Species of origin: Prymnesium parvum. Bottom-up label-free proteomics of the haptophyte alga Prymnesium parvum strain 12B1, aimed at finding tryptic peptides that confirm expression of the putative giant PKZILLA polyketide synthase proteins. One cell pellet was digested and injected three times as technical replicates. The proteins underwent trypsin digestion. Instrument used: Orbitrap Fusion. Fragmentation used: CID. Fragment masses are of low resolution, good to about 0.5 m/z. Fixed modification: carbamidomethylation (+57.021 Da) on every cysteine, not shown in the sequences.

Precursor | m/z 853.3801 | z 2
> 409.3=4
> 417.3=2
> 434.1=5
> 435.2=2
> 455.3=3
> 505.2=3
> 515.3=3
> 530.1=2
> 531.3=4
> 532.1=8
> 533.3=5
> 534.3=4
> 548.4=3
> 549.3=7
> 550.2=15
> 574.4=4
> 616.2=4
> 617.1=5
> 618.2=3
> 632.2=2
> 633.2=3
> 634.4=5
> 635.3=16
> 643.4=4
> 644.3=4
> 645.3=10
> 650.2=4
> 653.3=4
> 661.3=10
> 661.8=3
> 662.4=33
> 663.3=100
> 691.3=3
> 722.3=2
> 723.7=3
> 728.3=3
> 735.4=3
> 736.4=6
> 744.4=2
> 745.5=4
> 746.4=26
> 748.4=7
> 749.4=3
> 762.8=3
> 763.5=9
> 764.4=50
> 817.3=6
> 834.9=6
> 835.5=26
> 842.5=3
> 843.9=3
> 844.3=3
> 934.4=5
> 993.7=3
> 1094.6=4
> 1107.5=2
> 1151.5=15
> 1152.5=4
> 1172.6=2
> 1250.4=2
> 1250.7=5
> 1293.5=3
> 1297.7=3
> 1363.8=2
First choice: APDEDANEENVISFR
P(correct): 0.90
Mods: none
Formula: C71H108N20O29
Precursor error: -7.9 ppm
Bonds covered: 5 of 14
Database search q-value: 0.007
Taxon: Prymnesium parvum
Observed mass: 1704.746 Da
Matched peaks: 409.3 is y3; 735.4 is y6; 1107.5 is y9; 1293.5 is y11; 842.5 is b8; 1297.7 is b12; 505.2 is y4-NH3